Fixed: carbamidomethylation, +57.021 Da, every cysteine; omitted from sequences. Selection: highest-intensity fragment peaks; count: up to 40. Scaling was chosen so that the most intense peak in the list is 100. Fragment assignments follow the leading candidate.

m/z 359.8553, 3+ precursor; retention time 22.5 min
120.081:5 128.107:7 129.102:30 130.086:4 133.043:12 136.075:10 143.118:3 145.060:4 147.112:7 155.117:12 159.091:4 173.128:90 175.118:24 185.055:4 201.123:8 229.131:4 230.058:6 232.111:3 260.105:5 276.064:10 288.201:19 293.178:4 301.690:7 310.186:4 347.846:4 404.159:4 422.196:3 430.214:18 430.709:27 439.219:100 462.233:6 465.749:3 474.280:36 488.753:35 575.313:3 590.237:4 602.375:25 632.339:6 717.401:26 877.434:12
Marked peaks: y1 +R (175.118); y2 +I (288.201); y3 +W (474.280); y4 +K (602.375); y4++ (301.690); y5 +D (717.401); y6 +C (877.434); y6++ (439.219); y7++ +V (488.753); b2 +TV (201.123); y3-NH3++ (229.131); y4-NH3++ (293.178); y6-H2O++ (430.214); y6-NH3++ (430.709); a2 (173.128); VC-CO internal (232.111); VC internal (260.105); CD internal (276.064); CDK internal (404.159); CDKW internal (590.237); immonium C(cam) (133.043); immonium W (159.091)
Candidate sequences:
1. TVCDKWIR, probability 0.99
Modifications: only the fixed ones; Share of listed intensity explained: 80%; Backbone bonds with an ion: 7 of 7; Measured neutral mass: 1076.544 Da

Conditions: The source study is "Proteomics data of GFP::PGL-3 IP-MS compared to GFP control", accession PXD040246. The specimen is from Caenorhabditis elegans. Experimental condition: material: embryos; treatment: heat stress (26 °C); extract: GFP-Trap immunoprecipitation. For digestion, trypsin was used. The mass spectrometer used was Orbitrap Exploris 480, with HCD as the fragmentation method.